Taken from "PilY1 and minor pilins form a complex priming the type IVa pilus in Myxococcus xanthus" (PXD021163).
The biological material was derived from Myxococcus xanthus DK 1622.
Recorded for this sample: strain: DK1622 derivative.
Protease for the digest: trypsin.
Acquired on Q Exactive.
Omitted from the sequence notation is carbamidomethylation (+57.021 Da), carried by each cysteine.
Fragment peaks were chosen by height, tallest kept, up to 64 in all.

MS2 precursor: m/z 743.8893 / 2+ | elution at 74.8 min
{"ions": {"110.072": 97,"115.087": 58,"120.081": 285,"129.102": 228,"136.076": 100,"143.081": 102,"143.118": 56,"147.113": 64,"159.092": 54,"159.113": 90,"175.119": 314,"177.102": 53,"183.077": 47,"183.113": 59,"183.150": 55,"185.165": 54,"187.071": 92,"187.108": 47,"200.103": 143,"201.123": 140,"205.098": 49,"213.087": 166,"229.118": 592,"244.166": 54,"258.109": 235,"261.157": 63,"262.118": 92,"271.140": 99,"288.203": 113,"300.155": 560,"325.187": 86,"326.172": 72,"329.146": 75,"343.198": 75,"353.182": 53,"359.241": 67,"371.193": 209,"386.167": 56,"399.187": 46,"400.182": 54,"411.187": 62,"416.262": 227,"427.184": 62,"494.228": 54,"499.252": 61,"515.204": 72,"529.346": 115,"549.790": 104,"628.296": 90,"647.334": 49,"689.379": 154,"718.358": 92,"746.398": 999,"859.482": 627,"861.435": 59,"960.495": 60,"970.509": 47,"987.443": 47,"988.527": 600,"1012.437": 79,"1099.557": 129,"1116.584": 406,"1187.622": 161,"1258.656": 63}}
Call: LDAAQELGCLGALR
Reliability: very strong, 99%
Modifications: only the fixed ones; Formula: C62H107N19O21S; Monoisotopic mass: 1485.7610 Da; Intensity explained: 73%; Bonds covered: 12 of 13; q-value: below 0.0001; From protein: Polyketide synthase type I (MXAN_4298, Q1D4F0); Residues: 1330-1343; Protein's organism: Myxococcus xanthus
Ions assigned:
m/z 175.119: y1
m/z 288.203: y2
m/z 359.241: y3
m/z 416.262: y4
m/z 529.346: y5
m/z 689.379: y6
m/z 746.398: y7
m/z 859.482: y8
m/z 988.527: y9
m/z 1116.584: y10
m/z 1187.622: y11
m/z 1258.656: y12
m/z 229.118: b2
m/z 300.155: b3
m/z 371.193: b4
m/z 499.252: b5
m/z 628.296: b6
m/z 970.509: y9-H2O
m/z 1099.557: y10-NH3
m/z 549.790: y10-H2O++
m/z 353.182: b4-H2O
m/z 201.123: a2
m/z 343.198: a4
m/z 115.087: int. AA-CO
m/z 143.081: int. AA
m/z 187.071: int. DA
m/z 200.103: int. AQ
m/z 258.109: int. QE
m/z 271.140: int. AAQ
m/z 329.146: int. AQE
m/z 386.167: int. DAAQ
m/z 400.182: int. AAQE